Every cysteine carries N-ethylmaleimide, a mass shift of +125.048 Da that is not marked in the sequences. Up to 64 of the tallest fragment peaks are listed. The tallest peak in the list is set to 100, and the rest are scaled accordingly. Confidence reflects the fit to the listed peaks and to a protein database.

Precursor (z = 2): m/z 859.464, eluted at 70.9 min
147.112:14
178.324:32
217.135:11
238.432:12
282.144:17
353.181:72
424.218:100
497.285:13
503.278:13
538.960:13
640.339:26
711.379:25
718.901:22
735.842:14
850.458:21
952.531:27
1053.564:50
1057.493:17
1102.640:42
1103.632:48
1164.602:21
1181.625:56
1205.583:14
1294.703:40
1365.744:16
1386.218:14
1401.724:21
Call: (pyro)-EAVAALQTLQAHADVAK - fair, 75% / another sequence or form - speculative, 25%
Neutral mass: 1716.913 Da
Explained peaks: 147.11 = y1, 282.14 = b3, 353.18 = b4, 424.22 = b5, 503.28 = y5, 640.34 = y6, 711.38 = y7, 718.90 = y14 2+, 850.46 = precursor-H2O 2+, 952.53 = y9, 1053.56 = y10, 1164.60 = y11-NH3, 1181.63 = y11, 1294.70 = y12, 1365.74 = y13, 1401.72 = b14

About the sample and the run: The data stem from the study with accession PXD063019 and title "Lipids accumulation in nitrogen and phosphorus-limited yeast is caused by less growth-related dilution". The study covers Yarrowia lipolytica and Rhodotorula toruloides. Conditions of this sample: strain: IFO0880; material: cells; method: label-free data-dependent acquisition, Orbitrap Fusion Lumos. Digestion of the proteins employed trypsin. The peptide ions were fragmented by HCD.